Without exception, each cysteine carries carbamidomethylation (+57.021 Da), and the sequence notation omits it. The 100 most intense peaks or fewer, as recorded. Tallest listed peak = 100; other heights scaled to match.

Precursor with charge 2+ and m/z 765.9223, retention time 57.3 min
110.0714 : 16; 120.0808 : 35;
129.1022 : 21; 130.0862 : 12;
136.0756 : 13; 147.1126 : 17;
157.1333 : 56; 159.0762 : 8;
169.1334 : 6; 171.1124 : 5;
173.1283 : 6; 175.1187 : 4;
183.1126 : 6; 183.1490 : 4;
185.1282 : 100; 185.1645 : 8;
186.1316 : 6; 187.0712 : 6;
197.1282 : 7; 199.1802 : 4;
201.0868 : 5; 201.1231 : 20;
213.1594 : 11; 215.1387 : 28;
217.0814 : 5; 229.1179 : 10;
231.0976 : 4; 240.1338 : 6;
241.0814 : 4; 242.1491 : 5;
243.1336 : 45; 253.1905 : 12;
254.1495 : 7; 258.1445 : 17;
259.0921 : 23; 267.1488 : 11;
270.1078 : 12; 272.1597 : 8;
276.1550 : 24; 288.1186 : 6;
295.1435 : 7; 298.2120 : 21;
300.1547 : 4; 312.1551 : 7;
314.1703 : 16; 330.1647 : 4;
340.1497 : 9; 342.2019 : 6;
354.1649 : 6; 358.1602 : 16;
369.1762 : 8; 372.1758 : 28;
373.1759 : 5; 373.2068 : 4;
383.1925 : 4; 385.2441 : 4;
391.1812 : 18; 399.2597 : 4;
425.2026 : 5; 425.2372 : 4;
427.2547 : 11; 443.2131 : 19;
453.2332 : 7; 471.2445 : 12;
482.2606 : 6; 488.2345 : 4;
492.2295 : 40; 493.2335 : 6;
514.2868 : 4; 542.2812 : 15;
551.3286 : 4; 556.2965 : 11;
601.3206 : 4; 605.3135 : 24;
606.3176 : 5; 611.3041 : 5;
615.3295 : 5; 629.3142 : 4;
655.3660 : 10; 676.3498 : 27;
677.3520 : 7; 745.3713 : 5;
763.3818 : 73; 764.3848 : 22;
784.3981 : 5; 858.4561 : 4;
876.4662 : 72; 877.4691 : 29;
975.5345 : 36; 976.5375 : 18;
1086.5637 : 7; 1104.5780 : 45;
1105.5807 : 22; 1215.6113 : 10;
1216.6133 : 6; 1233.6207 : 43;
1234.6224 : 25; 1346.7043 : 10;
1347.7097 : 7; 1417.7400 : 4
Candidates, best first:
1. LAIQ(+0.98)EVISALTDEK (secure)
Elemental formula: C67H115N15O25
Mass error: +7.3 ppm
Matched intensity: 83%
Bond coverage: 13 of 13
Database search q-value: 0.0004
Residues whose order the peaks leave open: none
Fragment annotation:
y(1)-H2O: 129.1022
y(1)-NH3: 130.0862
y(1): 147.1126
a(2): 157.1333
int. SA: 159.0762
int. IS-CO: 173.1283
int. IS-H2O: 183.1126
b(2): 185.1282
int. VI-CO: 185.1645
b(2) isotope: 186.1316
int. LT-H2O: 197.1282
int. IS: 201.1231
int. VI: 213.1594
int. LT: 215.1387
int. TD: 217.0814
int. EV: 229.1179
int. Q(+0.98)E-CO: 231.0976
int. Q(+0.98)E-H2O: 241.0814
int. IQ(+0.98): 243.1336
int. ISA-H2O: 254.1495
y(2)-H2O: 258.1445
int. Q(+0.98)E: 259.0921
int. ISA: 272.1597
y(2): 276.1550
b(3): 298.2120
int. LTD-H2O: 312.1551
int. AIQ(+0.98): 314.1703
int. LTD: 330.1647
int. Q(+0.98)EV-H2O: 340.1497
int. EVI: 342.2019
int. IQ(+0.98)E-H2O: 354.1649
int. Q(+0.98)EV: 358.1602
int. IQ(+0.98)E: 372.1758
int. IQ(+0.98)E isotope: 373.1759
int. SALT: 373.2068
int. ISAL: 385.2441
y(3): 391.1812
a(4): 399.2597
b(4): 427.2547
int. AIQ(+0.98)E: 443.2131
int. IQ(+0.98)EV: 471.2445
y(4): 492.2295
y(4) isotope: 493.2335
b(5): 556.2965
y(5): 605.3135
y(5) isotope: 606.3176
b(6): 655.3660
y(6): 676.3498
y(6) isotope: 677.3520
y(7)-H2O: 745.3713
y(7): 763.3818
y(7) isotope: 764.3848
y(8)-H2O: 858.4561
y(8): 876.4662
y(8) isotope: 877.4691
y(9): 975.5345
y(9) isotope: 976.5375
y(10)-H2O: 1086.5637
y(10): 1104.5780
y(10) isotope: 1105.5807
y(11)-H2O: 1215.6113
y(11)-H2O isotope: 1216.6133
y(11): 1233.6207
y(11) isotope: 1234.6224
y(12): 1346.7043
y(12) isotope: 1347.7097
y(13): 1417.7400

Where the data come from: Conditions of this sample: organism: SEM1b microbial consortium (Ruminiclostridium thermocellum, Coprothermobacter proteolyticus, Methanothermobacter thermautotrophicus and others); material: cells from culture; medium: spruce cellulose medium; time: 13 h. The peptides result from digestion with trypsin. Fragmentation was carried out by HCD, with Q Exactive as the instrument.